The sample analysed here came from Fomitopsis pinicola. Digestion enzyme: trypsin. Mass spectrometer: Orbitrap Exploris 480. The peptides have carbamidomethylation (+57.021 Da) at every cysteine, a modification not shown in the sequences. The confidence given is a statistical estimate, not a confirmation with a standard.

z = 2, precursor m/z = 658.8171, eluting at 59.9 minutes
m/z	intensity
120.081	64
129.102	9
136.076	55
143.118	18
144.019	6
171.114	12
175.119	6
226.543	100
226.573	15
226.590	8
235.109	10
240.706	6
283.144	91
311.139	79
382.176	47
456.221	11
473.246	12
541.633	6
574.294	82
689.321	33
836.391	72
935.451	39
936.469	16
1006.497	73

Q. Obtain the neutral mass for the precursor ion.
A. 1315.620 Da [(m/z − 1.00728) × 2].

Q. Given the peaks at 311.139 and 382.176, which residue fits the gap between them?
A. The difference is 71.037, which corresponds to alanine (A), residue mass 71.037.

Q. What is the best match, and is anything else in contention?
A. FYAVFDTPNSR
Match probability: 0.99

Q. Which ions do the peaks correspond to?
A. y1 (175.119); y4 (473.246); y5 (574.294); y6 (689.321); y7 (836.391); y8 (935.451); y9 (1006.497); b2 (311.139); b3 (382.176); y4-NH3 (456.221); a2 (283.144); AV-CO internal (143.118); AV internal (171.114); YA internal (235.109); Imm-F (120.081); Imm-Y (136.076)

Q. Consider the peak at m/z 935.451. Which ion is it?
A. The peak at m/z 935.451 is the ion y8, which here means the last 8 residues (VFDTPNSR), charge 1+.

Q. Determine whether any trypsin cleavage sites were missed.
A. There are none.

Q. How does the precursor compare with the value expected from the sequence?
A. Expected m/z 658.8171; deviation 0.0 ppm.

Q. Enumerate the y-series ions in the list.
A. y1, y4, y5, y6, y7, y8 and y9.